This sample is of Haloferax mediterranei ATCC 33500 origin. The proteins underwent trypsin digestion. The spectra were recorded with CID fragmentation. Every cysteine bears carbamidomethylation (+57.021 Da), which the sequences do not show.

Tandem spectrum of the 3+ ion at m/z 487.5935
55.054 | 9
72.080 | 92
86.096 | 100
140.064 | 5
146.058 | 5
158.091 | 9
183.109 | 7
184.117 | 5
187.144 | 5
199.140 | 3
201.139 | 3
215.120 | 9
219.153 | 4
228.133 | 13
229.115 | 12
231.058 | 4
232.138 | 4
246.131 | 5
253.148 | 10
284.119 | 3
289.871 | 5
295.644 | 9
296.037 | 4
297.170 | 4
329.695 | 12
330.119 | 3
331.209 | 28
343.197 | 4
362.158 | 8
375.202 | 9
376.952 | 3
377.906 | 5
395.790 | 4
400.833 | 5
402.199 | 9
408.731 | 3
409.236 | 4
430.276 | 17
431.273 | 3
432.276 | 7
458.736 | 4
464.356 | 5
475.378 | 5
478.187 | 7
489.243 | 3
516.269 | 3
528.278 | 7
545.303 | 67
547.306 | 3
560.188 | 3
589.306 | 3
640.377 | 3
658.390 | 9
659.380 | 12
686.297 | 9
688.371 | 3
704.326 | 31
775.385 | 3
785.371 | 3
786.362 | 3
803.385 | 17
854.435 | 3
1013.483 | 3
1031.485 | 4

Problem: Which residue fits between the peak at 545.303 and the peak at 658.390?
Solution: Gap: 113.087 | Match: leucine or isoleucine (L/I) | Residue mass: 113.084

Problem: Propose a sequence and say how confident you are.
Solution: QVFVDDVLDVVGR, probability 99%

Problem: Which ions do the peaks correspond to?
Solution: 72.080 = immonium V; 86.096 = immonium L/I; 158.091 = y1-NH3; 228.133 = b2; 229.115 = int LD; 232.138 = y2; 329.695 = y6++; 331.209 = y3; 375.202 = b3; 430.276 = y4; 528.278 = y5-NH3; 545.303 = y5; 589.306 = b5; 640.377 = y6-H2O; 658.390 = y6; 704.326 = b6; 785.371 = b7-H2O; 786.362 = b7-NH3; 803.385 = b7; 1013.483 = b9-H2O; 1031.485 = b9

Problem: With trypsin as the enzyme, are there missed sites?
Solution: No.

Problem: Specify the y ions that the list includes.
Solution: y2, y3, y4, y5 and y6.

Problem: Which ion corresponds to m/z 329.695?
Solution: m/z 329.695 = y6++; the last 6 residues (LDVVGR), charge 2+.

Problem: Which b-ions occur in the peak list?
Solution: b2, b3, b5, b6, b7 and b9.